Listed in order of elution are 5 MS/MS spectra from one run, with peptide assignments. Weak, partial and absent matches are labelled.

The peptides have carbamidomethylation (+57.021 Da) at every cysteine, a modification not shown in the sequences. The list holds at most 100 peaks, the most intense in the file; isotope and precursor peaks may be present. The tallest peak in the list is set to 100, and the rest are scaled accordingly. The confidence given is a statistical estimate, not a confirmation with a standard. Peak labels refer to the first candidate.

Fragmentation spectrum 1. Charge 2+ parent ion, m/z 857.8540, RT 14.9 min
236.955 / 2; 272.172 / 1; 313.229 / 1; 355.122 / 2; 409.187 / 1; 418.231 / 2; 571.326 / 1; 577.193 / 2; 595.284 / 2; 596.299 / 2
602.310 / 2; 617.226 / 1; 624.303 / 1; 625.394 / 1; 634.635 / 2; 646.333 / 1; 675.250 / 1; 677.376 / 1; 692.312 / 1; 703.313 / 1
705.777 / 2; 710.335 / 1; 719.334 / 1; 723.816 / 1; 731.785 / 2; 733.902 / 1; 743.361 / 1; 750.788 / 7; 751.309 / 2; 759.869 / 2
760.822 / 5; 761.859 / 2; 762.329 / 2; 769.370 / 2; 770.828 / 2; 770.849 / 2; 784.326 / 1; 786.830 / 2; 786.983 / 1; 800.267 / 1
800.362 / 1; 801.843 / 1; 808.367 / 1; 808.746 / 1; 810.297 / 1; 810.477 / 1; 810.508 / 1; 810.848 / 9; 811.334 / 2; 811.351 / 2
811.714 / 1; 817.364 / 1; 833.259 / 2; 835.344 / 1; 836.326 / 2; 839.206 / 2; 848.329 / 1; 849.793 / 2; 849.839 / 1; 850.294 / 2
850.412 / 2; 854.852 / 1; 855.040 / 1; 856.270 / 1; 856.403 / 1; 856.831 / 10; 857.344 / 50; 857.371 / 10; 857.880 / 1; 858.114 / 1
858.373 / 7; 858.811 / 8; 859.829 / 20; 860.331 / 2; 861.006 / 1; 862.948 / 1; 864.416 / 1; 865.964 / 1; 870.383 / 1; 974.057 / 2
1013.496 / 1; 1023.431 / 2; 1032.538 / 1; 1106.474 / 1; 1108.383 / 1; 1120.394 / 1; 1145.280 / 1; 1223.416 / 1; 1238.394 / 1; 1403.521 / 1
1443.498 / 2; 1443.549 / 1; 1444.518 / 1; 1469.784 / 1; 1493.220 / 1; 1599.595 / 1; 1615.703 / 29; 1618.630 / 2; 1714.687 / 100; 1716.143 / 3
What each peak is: 1714.687 [p] | 1443.498 [b11] | 595.284 [y5] | 1120.394 [b8] | 692.312 [y6-H2O] | 272.172 [y2] | 710.335 [y6] | 1013.496 [y8]
Rank 1: S[Phospho]RS[Phospho]PNRFDAHDPR
Assignment confidence: tentative, 60%
Other contenders: something else - tentative, 40%

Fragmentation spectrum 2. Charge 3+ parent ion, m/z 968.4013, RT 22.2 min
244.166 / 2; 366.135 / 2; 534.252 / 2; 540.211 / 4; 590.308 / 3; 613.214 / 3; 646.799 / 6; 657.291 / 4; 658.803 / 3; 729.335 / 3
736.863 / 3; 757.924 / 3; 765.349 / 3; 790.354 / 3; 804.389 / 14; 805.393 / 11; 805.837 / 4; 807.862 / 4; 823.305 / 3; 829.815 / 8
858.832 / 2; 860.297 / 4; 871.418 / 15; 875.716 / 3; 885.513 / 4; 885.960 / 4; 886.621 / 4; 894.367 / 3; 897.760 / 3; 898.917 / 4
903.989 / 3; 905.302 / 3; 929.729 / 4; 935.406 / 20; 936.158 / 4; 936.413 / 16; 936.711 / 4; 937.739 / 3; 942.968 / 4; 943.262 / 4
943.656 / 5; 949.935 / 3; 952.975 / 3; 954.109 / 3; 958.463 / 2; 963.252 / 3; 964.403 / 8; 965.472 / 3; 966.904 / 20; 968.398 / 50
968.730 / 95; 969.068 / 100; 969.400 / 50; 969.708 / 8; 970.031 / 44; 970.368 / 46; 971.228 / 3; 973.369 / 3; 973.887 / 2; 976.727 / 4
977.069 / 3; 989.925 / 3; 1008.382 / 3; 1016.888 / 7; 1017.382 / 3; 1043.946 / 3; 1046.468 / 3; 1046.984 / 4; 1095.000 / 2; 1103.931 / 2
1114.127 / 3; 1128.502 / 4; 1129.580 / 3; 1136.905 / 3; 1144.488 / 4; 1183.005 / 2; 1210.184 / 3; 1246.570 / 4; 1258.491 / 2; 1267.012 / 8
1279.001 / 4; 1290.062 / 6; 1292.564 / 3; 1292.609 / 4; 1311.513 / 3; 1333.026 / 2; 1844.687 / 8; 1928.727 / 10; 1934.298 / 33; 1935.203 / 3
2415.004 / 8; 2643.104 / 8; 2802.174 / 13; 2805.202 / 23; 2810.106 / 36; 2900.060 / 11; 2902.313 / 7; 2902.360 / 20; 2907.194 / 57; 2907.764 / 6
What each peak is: 969.068 [p+++ iso2] | 968.730 [p+++ iso1] | 969.400 [p+++ iso3] | 968.398 [p+++] | 871.418 [y9] | 1928.727 [b18-NH3] | 1844.687 [b17] | 829.815 [b15++] | 2415.004 [y24] | 2643.104 [y26] | 1016.888 [b19++] | 1017.382 [b19++ iso1] | 973.369 [b18++] | 1311.513 [b12-H2O] | 1008.382 [b19-NH3++] | 658.803 [y14++] | 958.463 [y10] | 244.166 [y2]
Rank 1: MEIDES[Phospho]NAGSSKEEAGETSPADESGAPK
Assignment confidence: doubtful, 30%
Other contenders: MEIDESNAGSS[Phospho]KEEAGETSPADESGAPK - doubtful, 25%; MEIDESNAGS[Phospho]SKEEAGETSPADESGAPK - doubtful, 25%; something else - doubtful, 20%
Same sequence; the site is what is uncertain.

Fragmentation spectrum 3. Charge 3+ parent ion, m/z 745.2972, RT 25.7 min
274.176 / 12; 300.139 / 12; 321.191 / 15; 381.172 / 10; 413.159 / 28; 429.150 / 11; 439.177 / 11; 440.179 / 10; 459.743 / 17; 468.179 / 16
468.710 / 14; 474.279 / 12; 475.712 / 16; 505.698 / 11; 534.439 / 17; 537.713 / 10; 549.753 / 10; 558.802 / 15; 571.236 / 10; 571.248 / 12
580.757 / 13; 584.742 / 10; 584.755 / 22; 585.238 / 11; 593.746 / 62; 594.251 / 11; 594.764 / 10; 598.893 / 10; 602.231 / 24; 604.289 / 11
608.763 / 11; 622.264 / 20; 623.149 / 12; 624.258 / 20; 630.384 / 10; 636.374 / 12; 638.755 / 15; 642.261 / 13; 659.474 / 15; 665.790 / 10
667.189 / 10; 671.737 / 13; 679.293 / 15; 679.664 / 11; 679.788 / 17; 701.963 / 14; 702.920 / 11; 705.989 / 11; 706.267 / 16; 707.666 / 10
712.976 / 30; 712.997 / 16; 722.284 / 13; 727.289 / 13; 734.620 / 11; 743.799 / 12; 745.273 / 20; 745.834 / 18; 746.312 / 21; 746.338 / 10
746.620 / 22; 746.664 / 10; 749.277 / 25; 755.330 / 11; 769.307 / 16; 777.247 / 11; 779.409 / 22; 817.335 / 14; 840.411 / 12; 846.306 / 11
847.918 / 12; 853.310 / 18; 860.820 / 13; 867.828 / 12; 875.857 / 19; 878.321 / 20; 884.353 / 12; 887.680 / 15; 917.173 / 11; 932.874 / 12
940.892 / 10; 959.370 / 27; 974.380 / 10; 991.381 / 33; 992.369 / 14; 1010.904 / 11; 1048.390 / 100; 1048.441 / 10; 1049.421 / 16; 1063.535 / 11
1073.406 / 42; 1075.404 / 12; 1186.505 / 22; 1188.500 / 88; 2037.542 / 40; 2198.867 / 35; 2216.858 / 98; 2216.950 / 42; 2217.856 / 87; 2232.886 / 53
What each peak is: 1048.390 [y9] | 593.746 [b12++] | 1073.406 [b11] | 991.381 [y8] | 413.159 [b4] | 959.370 [b10] | 749.277 [y5] | 602.231 [y4] | 1186.505 [b12] | 624.258 [b7] | 622.264 [b13++] | 679.788 [b15++ iso1] | 769.307 [b8-H2O] | 475.712 [y9-H3PO4++] | 679.293 [b15++] | 642.261 [b14-NH3++] | 932.874 [b19-H3PO4++] | 594.251 [b12++ iso1] | 439.177 [y3] | 585.238 [b12-NH3++] | 584.742 [b12-H2O++]
Rank 1: HSMGPGGYGDNLGGGQM[Oxidation]YS[Phospho]PR
Assignment confidence: leaning, 65%
Other contenders: HSMGPGGYGDNLGGGQM[Oxidation]Y[Phospho]SPR - doubtful, 35%
Same sequence; the site is what is uncertain.

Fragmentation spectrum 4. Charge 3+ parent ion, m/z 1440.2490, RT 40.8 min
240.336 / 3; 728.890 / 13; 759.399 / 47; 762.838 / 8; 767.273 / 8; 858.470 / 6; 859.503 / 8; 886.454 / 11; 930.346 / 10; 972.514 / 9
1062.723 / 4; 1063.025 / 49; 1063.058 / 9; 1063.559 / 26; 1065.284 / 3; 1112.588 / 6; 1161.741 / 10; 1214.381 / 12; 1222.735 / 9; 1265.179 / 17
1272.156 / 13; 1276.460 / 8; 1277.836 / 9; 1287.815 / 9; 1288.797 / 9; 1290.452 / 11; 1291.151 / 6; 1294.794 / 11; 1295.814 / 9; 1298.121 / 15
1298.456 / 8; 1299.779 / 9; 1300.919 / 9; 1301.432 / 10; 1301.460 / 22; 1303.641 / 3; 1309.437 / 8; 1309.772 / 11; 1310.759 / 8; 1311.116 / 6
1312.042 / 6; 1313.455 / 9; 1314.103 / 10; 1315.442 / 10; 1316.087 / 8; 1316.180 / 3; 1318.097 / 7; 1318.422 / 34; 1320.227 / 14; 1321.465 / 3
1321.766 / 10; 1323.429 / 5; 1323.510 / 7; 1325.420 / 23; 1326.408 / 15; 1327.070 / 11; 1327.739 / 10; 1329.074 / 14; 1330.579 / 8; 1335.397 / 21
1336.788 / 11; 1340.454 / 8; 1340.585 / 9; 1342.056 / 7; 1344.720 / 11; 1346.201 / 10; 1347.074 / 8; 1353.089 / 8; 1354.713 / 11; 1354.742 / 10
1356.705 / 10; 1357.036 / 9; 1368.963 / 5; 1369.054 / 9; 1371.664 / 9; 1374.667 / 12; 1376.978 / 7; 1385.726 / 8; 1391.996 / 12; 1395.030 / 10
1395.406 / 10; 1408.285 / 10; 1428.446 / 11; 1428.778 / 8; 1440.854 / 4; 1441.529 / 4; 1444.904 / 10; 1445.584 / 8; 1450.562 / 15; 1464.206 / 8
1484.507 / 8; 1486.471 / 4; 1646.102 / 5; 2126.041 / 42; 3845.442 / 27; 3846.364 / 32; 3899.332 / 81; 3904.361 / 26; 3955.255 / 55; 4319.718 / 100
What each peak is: 1063.025 [y20++] | 759.399 [y7] | 930.346 [b7] | 972.514 [y9] | 767.273 [b6] | 858.470 [y8]
Rank 1: DETEYEYS[Phospho]GS[Phospho]EEEEEEVPEQEGEPSSIVNVPGESTLR
Assignment confidence: tentative, 50%
Other contenders: something else - tentative, 50%

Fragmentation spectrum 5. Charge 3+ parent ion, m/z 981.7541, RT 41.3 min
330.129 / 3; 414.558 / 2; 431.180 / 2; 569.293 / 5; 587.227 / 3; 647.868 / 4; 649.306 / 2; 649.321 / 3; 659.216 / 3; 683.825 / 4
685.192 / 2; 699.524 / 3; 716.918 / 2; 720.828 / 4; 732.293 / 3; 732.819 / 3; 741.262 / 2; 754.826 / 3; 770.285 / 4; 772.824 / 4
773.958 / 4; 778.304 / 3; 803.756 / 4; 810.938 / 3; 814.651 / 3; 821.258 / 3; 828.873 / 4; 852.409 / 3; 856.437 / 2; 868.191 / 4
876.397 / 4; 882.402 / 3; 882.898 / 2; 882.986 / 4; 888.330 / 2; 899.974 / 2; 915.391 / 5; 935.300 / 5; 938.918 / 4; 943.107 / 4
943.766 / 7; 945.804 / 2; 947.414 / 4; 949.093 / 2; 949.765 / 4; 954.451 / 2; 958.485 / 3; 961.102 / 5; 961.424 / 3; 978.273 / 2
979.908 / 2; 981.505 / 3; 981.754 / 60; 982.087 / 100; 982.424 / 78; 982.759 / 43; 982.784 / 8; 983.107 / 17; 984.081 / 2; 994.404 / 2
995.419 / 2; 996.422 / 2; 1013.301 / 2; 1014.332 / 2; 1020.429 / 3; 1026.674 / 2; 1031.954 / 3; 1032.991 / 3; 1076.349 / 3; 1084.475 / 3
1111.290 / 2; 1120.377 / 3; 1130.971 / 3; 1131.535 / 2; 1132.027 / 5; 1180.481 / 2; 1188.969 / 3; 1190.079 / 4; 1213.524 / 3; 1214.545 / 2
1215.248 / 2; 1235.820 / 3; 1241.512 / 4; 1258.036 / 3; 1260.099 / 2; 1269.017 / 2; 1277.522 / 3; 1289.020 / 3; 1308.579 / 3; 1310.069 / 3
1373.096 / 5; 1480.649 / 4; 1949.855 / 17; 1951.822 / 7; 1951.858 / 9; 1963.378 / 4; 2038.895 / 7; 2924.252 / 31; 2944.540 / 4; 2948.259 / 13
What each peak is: 982.087 [p+++ iso1] | 982.424 [p+++ iso2] | 981.754 [p+++] | 982.759 [p+++ iso3] | 1949.855 [y17] | 683.825 [y13-H3PO4++] | 732.819 [y13++] | 882.402 [y15++] | 1213.524 [y21++] | 330.129 [b3] | 1031.954 [y18++] | 587.227 [b6-H3PO4] | 994.404 [b9] | 1180.481 [b11] | 882.898 [y15++ iso1] | 856.437 [y8] | 649.306 [y12++] | 431.180 [b4] | 949.093 [p-H3PO4+++]
Rank 1: AEETSS[Phospho]PVIGELWS[Phospho]PDQTAEASHVSR
Assignment confidence: leaning, 80%
Other contenders: something else - doubtful, 20%

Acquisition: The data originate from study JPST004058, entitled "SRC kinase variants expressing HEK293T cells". Species of origin: Homo sapiens. Conditions of this sample: strain: HEK293T; material: cell lysate; extract: TiO2 phosphopeptide enrichment; genotype: GFP only (control). The protein sample was treated with trypsin for digestion.